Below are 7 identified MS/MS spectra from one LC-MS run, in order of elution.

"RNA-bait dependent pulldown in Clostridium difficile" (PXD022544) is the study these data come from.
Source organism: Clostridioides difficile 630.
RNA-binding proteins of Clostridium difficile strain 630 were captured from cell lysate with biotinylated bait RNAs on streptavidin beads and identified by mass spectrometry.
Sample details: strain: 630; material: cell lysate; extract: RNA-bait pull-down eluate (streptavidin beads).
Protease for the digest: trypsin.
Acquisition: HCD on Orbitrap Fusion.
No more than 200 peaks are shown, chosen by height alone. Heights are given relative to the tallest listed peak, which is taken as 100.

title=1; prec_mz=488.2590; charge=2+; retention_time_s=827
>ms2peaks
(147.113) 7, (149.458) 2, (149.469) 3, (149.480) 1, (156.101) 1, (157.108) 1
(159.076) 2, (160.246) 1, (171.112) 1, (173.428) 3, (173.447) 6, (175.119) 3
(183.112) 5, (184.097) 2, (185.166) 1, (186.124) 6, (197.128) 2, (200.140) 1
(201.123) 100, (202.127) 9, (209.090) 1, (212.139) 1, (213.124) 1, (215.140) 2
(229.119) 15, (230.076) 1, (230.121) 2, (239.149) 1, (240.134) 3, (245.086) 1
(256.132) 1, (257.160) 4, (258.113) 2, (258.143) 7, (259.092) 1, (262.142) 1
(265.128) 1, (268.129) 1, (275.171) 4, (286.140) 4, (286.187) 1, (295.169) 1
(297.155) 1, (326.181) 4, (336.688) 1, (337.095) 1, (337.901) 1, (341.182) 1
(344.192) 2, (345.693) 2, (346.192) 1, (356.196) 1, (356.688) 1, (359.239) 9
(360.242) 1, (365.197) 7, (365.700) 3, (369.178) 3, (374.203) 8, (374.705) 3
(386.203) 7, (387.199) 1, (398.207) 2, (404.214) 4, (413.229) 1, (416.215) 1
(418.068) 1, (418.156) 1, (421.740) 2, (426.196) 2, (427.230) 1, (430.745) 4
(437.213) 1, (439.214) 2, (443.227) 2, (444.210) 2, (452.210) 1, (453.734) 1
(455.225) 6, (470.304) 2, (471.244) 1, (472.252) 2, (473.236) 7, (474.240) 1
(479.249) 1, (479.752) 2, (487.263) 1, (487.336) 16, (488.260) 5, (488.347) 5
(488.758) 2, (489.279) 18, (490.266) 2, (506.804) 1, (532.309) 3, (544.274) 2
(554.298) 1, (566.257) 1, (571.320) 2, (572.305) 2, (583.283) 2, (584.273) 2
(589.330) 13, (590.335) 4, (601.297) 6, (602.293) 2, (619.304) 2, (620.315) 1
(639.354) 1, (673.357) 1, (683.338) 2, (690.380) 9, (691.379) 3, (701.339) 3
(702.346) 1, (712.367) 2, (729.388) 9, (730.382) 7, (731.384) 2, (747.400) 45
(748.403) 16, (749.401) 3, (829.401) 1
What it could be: {"DLGTGKEQK": "99%"}
Mods: none
Chemical formula: C40H70N12O16
Cleavages seen: 8 of 8
Labelled peaks: 147.113: y1, 159.076: int(GT), 171.112: int(LG), 186.124: int(GK), 201.123: a2, 202.127: a2 iso1, 229.119: b2, 230.121: b2 iso1, 257.160: y2-H2O, 258.143: a3, 268.129: b3-H2O, 275.171: y2, 286.140: b3, 295.169: y5(2+), 336.688: y6-H2O(2+), 344.192: int(GTGK), 345.693: y6(2+), 346.192: y6(2+) iso1, 365.197: y7-H2O(2+), 365.700: y7-H2O(2+) iso1, 369.178: b4-H2O, 374.203: y7(2+), 374.705: y7(2+) iso1, 386.203: y3-H2O, 404.214: y3, 416.215: a5, 421.740: y8-H2O(2+), 426.196: b5-H2O, 430.745: y8(2+), 443.227: int(GKEQ), 444.210: b5, 479.249: prec-H2O(2+), 479.752: prec-H2O(2+) iso1, 488.260: prec(2+), 488.758: prec(2+) iso1, 532.309: y4, 554.298: b6-H2O, 571.320: y5-H2O, 572.305: b6, 589.330: y5, 590.335: y5 iso1, 673.357: y6-NH3, 683.338: b7-H2O, 690.380: y6, 691.379: y6 iso1, 729.388: y7-H2O, 747.400: y7, 748.403: y7 iso1, 749.401: y7 iso2, 829.401: b8

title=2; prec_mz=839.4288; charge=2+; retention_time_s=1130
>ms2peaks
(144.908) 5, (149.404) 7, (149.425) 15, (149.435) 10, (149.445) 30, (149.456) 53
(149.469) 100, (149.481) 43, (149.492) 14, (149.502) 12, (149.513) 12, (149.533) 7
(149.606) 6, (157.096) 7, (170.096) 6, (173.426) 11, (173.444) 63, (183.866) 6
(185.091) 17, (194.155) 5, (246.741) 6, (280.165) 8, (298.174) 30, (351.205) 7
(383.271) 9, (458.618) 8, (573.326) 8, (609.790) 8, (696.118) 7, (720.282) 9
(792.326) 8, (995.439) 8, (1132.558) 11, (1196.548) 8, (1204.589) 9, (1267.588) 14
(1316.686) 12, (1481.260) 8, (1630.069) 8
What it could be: {"SPIIATTNNEKTM[+15.9949]NK": "90%"}
Mods: oxidation on M13
Chemical formula: C69H120N20O26S
Cleavages seen: 4 of 14
Labelled peaks: 157.096: a2, 185.091: b2, 280.165: b3-H2O, 298.174: b3, 1132.558: y10-CH4SO, 1196.548: y10, 1267.588: y11, 1316.686: y12-CH4SO

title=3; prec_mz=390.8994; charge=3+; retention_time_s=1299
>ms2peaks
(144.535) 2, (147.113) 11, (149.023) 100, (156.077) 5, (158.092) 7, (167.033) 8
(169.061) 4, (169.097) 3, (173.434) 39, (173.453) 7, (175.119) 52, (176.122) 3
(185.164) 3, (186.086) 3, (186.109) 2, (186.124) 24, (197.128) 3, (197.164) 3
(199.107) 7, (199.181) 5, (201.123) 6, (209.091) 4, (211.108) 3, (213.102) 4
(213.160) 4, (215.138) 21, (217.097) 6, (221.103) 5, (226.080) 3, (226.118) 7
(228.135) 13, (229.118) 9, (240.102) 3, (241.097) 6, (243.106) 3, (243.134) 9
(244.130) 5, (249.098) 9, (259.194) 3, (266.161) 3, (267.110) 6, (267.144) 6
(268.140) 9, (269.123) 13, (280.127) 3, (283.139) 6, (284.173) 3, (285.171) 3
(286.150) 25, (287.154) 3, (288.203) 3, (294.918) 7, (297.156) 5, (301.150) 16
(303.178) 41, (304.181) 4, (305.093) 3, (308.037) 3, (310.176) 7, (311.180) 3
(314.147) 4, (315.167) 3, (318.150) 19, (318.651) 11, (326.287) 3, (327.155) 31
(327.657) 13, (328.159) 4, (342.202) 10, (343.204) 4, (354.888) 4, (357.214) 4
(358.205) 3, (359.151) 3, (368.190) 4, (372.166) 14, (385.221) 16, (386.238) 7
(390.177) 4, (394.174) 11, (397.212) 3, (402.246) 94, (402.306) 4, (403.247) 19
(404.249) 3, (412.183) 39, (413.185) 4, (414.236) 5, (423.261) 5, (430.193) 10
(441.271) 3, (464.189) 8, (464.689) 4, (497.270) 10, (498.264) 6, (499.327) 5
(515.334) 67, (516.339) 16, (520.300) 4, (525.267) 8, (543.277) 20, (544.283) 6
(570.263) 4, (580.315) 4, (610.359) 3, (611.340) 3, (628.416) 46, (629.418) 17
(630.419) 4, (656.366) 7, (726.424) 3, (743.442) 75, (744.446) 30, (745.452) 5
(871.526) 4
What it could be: {"IEGKDIIVQR": "99%"}
Mods: none
Chemical formula: C51H91N15O16
Cleavages seen: 7 of 9
Labelled peaks: 158.092: y1-NH3, 175.119: y1, 176.122: y1 iso1, 185.164: int(IV-CO), 186.124: int(GK), 201.123: int(DI-CO), 213.160: int(IV), 215.138: a2, 228.135: int(VQ), 229.118: int(DI), 243.134: b2, 244.130: int(KD), 286.150: y2-NH3, 287.154: y2-NH3 iso1, 297.156: int(EGK-H2O), 301.150: int(GKD), 303.178: y2, 304.181: y2 iso1, 315.167: int(EGK), 342.202: int(DII), 343.204: int(DII) iso1, 357.214: int(KDI), 402.246: y3, 403.247: y3 iso1, 404.249: y3 iso2, 414.236: int(GKDI), 430.193: int(EGKD), 441.271: int(DIIV), 515.334: y4, 516.339: y4 iso1, 520.300: y9-H2O(2+), 525.267: b5-H2O, 543.277: b5, 544.283: b5 iso1, 628.416: y5, 629.418: y5 iso1, 630.419: y5 iso2, 656.366: b6, 743.442: y6, 744.446: y6 iso1, 745.452: y6 iso2

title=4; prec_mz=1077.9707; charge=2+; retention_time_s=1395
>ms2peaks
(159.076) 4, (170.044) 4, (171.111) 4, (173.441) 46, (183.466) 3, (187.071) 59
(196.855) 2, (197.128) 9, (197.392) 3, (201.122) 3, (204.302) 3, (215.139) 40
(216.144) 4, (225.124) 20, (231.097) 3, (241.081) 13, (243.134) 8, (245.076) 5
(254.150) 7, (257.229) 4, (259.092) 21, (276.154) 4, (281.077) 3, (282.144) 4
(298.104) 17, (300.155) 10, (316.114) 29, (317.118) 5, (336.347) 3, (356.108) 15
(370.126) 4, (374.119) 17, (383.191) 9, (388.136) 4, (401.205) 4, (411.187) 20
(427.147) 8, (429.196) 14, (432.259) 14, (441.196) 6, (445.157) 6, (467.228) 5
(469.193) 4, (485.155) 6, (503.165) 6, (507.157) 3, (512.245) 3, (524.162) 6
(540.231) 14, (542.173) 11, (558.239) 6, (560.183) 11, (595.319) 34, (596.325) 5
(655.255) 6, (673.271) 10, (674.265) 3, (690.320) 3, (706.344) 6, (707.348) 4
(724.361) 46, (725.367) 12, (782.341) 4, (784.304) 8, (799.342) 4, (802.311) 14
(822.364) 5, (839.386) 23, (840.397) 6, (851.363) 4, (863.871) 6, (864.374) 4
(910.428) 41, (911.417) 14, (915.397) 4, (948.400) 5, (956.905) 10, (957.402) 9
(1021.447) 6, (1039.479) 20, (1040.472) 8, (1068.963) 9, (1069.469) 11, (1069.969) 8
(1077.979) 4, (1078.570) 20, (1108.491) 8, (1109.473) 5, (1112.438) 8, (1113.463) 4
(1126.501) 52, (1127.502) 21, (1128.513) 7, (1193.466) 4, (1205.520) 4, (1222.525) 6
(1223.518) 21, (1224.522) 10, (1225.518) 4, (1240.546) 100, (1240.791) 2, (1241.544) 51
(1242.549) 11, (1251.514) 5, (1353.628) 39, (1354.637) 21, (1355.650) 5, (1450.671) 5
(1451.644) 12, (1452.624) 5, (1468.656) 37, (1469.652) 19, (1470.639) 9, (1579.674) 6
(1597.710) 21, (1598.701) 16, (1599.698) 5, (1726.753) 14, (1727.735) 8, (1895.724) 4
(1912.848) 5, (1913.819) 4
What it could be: {"ELGEEEDINSEADEYREK": "99%"}
Mods: none
Chemical formula: C88H135N23O40
Cleavages seen: 15 of 17
Labelled peaks: 159.076: int(GE-CO), 171.111: int(LG), 187.071: int(GE), 215.139: a2, 216.144: a2 iso1, 225.124: b2-H2O, 231.097: int(EE-CO), 241.081: int(EE-H2O), 243.134: b2, 245.076: int(ED), 259.092: int(EE), 276.154: y2, 282.144: b3-H2O, 298.104: int(GEE-H2O), 300.155: b3, 316.114: int(GEE), 317.118: int(GEE) iso1, 356.108: int(EED-H2O), 370.126: int(EEE-H2O), 374.119: int(EED), 388.136: int(EEE), 401.205: a4, 411.187: b4-H2O, 429.196: b4, 432.259: y3, 445.157: int(GEEE), 503.165: int(EEED), 540.231: b5-H2O, 558.239: b5, 595.319: y4, 596.325: y4 iso1, 706.344: y5-H2O, 707.348: y5-H2O iso1, 724.361: y5, 725.367: y5 iso1, 784.304: b7-H2O, 799.342: y13(2+), 802.311: b7, 822.364: y6-NH3, 839.386: y6, 863.871: y14(2+), 864.374: y14(2+) iso1, 910.428: y7, 915.397: b8, 948.400: y16-NH3(2+), 956.905: y16(2+), 957.402: y16(2+) iso1, 1021.447: y8-H2O, 1039.479: y8, 1068.963: prec-H2O(2+), 1069.469: prec-H2O(2+) iso1, 1069.969: prec-H2O(2+) iso2, 1108.491: y9-H2O, 1109.473: y9-NH3, 1126.501: y9, 1127.502: y9 iso1, 1128.513: y9 iso2, 1222.525: y10-H2O, 1223.518: y10-NH3, 1224.522: y10-NH3 iso1, 1225.518: y10-NH3 iso2, 1240.546: y10, 1241.544: y10 iso1, 1242.549: y10 iso2, 1353.628: y11, 1354.637: y11 iso1, 1355.650: y11 iso2, 1451.644: y12-NH3, 1468.656: y12, 1469.652: y12 iso1, 1579.674: y13-H2O, 1597.710: y13, 1598.701: y13 iso1, 1599.698: y13 iso2, 1726.753: y14

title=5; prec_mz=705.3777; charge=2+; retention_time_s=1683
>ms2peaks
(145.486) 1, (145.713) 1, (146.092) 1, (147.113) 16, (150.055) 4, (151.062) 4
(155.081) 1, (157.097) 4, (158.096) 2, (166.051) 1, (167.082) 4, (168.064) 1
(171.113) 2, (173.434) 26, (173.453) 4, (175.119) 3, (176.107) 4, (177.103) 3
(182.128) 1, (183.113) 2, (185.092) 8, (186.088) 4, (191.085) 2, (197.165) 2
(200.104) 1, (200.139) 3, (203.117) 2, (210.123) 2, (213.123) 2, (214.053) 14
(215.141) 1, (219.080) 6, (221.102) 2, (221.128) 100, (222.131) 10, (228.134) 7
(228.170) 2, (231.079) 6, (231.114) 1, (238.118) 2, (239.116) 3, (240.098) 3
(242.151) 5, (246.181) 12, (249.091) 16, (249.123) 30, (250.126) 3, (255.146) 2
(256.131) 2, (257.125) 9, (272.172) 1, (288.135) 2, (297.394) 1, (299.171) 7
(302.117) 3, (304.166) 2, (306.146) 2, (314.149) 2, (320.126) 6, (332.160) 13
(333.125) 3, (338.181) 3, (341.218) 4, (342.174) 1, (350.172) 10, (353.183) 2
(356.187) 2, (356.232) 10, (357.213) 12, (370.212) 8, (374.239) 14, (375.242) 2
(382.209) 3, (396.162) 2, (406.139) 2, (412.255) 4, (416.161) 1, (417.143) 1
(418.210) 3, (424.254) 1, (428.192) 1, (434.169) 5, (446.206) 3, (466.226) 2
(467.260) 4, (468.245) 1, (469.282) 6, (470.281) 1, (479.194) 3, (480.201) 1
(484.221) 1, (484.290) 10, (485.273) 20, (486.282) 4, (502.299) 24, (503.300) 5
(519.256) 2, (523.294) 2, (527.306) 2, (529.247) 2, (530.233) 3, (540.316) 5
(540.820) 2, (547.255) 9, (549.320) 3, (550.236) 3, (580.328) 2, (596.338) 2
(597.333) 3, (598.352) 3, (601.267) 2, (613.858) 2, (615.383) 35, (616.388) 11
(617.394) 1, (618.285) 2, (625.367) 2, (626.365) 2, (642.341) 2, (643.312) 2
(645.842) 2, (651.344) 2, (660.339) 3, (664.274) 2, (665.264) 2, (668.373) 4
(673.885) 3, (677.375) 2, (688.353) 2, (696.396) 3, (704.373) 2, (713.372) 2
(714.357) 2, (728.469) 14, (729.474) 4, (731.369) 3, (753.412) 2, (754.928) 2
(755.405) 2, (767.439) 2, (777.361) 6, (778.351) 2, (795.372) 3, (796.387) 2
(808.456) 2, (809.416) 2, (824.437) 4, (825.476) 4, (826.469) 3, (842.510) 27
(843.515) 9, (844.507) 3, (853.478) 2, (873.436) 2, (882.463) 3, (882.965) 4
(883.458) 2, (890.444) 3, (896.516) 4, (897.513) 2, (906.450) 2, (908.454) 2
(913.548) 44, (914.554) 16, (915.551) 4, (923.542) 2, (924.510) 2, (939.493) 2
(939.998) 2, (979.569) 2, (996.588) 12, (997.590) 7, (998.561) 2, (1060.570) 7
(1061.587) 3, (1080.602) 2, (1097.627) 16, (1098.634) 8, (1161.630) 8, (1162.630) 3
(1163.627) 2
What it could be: {"TFTM[+15.9949]ANIIQQVK": "99%"}
Mods: oxidation on M4
Chemical formula: C62H104N16O19S
Cleavages seen: 10 of 11
Labelled peaks: 147.113: y1, 186.088: int(AN), 191.085: int(M[+15.9949]A-CO), 200.139: int(NI-CO), 219.080: int(M[+15.9949]A), 221.128: a2, 222.131: a2 iso1, 228.134: int(NI), 228.170: y2-H2O, 231.079: int(TM[+15.9949]-H2O), 231.114: b2-H2O, 242.151: int(IQ), 246.181: y2, 249.091: int(TM[+15.9949]), 249.123: b2, 250.126: b2 iso1, 257.125: int(QQ), 299.171: int(ANI), 302.117: int(TM[+15.9949]A-H2O), 320.126: int(TM[+15.9949]A), 332.160: b3-H2O, 333.125: int(M[+15.9949]AN), 341.218: int(NII), 350.172: b3, 356.232: y3-H2O, 357.213: y3-NH3, 370.212: int(IQQ), 374.239: y3, 375.242: y3 iso1, 396.162: int(FTM[+15.9949]), 412.255: int(ANII), 434.169: int(TM[+15.9949]AN), 446.206: int(M[+15.9949]ANI), 479.194: b4-H2O, 480.201: b4-H2O iso1, 484.290: y4-H2O, 485.273: y4-NH3, 502.299: y4, 503.300: y4 iso1, 550.236: b5-H2O, 598.352: y5-NH3, 615.383: y5, 616.388: y5 iso1, 617.394: y5 iso2, 618.285: b6-CH4SO, 645.842: y11-H2O(2+), 664.274: b6-H2O, 665.264: b6-NH3, 728.469: y6, 729.474: y6 iso1, 731.369: b7-CH4SO, 777.361: b7-H2O, 778.351: b7-NH3, 795.372: b7, 825.476: y7-NH3, 842.510: y7, 843.515: y7 iso1, 890.444: b8-H2O, 896.516: y8-NH3, 897.513: y8-NH3 iso1, 908.454: b8, 913.548: y8, 914.554: y8 iso1, 915.551: y8 iso2, 996.588: y9-CH4SO, 997.590: y9-CH4SO iso1, 1097.627: y10-CH4SO, 1098.634: y10-CH4SO iso1, 1161.630: y10, 1162.630: y10 iso1, 1163.627: y10 iso2

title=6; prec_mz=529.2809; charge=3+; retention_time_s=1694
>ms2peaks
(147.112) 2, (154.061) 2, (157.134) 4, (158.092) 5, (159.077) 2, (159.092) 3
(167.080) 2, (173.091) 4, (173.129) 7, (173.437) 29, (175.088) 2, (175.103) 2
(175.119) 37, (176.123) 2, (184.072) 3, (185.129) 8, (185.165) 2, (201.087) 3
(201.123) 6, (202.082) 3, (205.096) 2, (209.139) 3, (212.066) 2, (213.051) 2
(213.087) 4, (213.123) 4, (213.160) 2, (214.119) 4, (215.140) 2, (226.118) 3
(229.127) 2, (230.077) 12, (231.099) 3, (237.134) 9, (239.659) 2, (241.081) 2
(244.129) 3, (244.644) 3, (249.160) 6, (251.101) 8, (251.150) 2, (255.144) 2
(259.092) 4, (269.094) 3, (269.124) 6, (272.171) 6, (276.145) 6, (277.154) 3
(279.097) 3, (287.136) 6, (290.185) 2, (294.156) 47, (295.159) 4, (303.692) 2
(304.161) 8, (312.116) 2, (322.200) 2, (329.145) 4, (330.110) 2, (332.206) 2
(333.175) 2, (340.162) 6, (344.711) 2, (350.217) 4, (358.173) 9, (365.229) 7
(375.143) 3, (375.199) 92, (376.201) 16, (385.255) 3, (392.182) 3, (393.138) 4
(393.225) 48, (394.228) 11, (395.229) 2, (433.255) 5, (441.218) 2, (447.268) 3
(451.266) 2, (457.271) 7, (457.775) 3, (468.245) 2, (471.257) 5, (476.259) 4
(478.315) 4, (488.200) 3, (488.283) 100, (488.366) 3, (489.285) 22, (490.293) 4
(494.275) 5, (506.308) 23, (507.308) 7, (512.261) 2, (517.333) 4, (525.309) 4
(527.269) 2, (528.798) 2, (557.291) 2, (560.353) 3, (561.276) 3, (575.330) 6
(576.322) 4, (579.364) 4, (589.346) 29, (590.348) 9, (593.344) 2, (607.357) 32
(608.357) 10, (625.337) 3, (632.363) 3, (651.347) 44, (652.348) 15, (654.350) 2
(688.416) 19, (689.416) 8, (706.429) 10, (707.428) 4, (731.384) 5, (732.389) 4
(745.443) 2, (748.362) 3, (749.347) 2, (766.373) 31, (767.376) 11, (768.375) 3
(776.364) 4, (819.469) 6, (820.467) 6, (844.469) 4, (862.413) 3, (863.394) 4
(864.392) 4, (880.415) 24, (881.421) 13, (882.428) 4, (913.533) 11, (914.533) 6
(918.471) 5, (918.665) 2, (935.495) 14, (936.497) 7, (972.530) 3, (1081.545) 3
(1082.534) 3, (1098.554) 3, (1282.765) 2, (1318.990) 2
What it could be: {"GVHVITVNDYLAER": "99%"}
Mods: none
Chemical formula: C70H112N20O22
Cleavages seen: 11 of 13
Labelled peaks: 157.134: int(LA-CO), 158.092: y1-NH3, 173.091: int(AE-CO), 173.129: int(TV-CO), 175.119: y1, 176.123: y1 iso1, 185.129: int(LA), 185.165: int(VI-CO), 201.087: int(AE), 201.123: int(TV), 202.082: int(ND-CO), 209.139: int(VH-CO), 213.160: int(VI), 214.119: int(VN), 215.140: int(IT), 230.077: int(ND), 237.134: int(VH), 244.644: y4(2+), 249.160: int(YL-CO), 251.101: int(DY-CO), 276.145: b3-H2O, 277.154: int(YL), 279.097: int(DY), 287.136: y2-NH3, 294.156: b3, 295.159: b3 iso1, 304.161: y2, 329.145: int(VND), 344.711: b7-H2O(2+), 350.217: int(HVI), 358.173: y3-NH3, 365.229: a4, 375.199: y3, 376.201: y3 iso1, 392.182: int(DYL), 393.138: int(NDY), 393.225: b4, 394.228: b4 iso1, 395.229: b4 iso2, 451.266: int(HVIT), 471.257: y4-NH3, 478.315: a5, 488.283: y4, 489.285: y4 iso1, 490.293: y4 iso2, 506.308: b5, 507.308: b5 iso1, 579.364: a6, 589.346: b6-H2O, 590.348: b6-H2O iso1, 607.357: b6, 608.357: b6 iso1, 651.347: y5, 652.348: y5 iso1, 688.416: b7-H2O, 689.416: b7-H2O iso1, 706.429: b7, 707.428: b7 iso1, 748.362: y6-H2O, 749.347: y6-NH3, 766.373: y6, 767.376: y6 iso1, 768.375: y6 iso2, 820.467: b8, 862.413: y7-H2O, 863.394: y7-NH3, 864.392: y7-NH3 iso1, 880.415: y7, 881.421: y7 iso1, 882.428: y7 iso2, 918.471: b9-NH3, 935.495: b9, 936.497: b9 iso1, 1098.554: b10

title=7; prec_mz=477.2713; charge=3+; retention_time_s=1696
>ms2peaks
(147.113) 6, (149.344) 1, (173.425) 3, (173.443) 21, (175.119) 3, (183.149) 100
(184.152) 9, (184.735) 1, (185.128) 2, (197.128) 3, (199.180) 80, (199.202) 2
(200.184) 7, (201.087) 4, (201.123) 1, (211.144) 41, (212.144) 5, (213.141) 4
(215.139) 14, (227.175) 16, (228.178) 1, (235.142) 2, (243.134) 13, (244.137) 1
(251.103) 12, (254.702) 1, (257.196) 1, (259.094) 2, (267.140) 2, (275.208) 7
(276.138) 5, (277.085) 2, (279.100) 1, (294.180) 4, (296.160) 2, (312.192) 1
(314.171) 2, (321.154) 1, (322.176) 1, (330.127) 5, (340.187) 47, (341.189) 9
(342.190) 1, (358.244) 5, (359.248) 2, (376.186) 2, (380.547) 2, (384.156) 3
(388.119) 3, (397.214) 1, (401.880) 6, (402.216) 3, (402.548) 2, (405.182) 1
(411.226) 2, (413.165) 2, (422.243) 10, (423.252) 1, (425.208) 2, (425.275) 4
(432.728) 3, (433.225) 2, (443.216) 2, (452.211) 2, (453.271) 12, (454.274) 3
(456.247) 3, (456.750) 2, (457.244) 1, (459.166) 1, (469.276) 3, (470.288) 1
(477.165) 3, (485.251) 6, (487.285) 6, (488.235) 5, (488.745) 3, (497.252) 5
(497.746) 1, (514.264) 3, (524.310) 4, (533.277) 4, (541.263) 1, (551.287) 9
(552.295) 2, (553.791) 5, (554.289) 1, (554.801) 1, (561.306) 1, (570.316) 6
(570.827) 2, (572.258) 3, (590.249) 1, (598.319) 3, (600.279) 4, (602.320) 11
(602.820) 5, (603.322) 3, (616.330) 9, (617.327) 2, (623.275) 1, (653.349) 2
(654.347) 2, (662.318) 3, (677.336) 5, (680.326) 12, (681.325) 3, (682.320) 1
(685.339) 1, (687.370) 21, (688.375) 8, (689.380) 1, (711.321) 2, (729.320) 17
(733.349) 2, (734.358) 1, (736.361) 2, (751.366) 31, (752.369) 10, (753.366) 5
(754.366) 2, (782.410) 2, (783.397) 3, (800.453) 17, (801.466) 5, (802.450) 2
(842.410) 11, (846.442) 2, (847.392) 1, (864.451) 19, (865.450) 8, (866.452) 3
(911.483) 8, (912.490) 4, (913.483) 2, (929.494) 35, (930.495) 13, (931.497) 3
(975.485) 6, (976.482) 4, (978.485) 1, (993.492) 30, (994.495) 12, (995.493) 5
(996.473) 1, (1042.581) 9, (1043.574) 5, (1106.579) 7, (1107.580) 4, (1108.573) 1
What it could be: {"ILPIEIAEEM[+15.9949]KK": "99%"}
Mods: oxidation on M10
Chemical formula: C64H112N14O20S
Cleavages seen: 10 of 11
Labelled peaks: 147.113: y1, 199.180: a2, 200.184: a2 iso1, 227.175: b2, 228.178: b2 iso1, 257.196: y2-H2O, 267.140: y4-H2O(2+), 275.208: y2, 296.160: int(EIA-H2O), 314.171: int(EIA), 322.176: int(PIE-H2O), 330.127: int(AEE), 340.187: int(PIE), 341.189: int(PIE) iso1, 342.190: int(PIE) iso2, 358.244: y3-CH4SO, 359.248: y3-CH4SO iso1, 376.186: y6(2+), 401.880: y10(3+), 402.216: y10(3+) iso1, 402.548: y10(3+) iso2, 405.182: int(EM[+15.9949]K), 422.243: y3, 432.728: y7(2+), 443.216: int(EIAE), 453.271: int(LPIE), 454.274: int(LPIE) iso1, 477.165: int(AEEM[+15.9949]), 487.285: y4-CH4SO, 497.252: y8(2+), 524.310: int(PIEIA), 533.277: y4-H2O, 551.287: y4, 553.791: y9(2+), 554.289: y9(2+) iso1, 570.316: y10-CH4SO(2+), 602.320: y10(2+), 602.820: y10(2+) iso1, 603.322: y10(2+) iso2, 616.330: y5-CH4SO, 653.349: int(PIEIAE), 654.347: int(PIEIAE) iso1, 662.318: y5-H2O, 680.326: y5, 681.325: y5 iso1, 687.370: y6-CH4SO, 688.375: y6-CH4SO iso1, 689.380: y6-CH4SO iso2, 733.349: y6-H2O, 734.358: y6-H2O iso1, 751.366: y6, 752.369: y6 iso1, 753.366: y6 iso2, 754.366: y6 iso3, 800.453: y7-CH4SO, 846.442: y7-H2O, 864.451: y7, 865.450: y7 iso1, 866.452: y7 iso2, 929.494: y8-CH4SO, 930.495: y8-CH4SO iso1, 931.497: y8-CH4SO iso2, 975.485: y8-H2O, 976.482: y8-H2O iso1, 993.492: y8, 994.495: y8 iso1, 995.493: y8 iso2, 1042.581: y9-CH4SO, 1106.579: y9, 1107.580: y9 iso1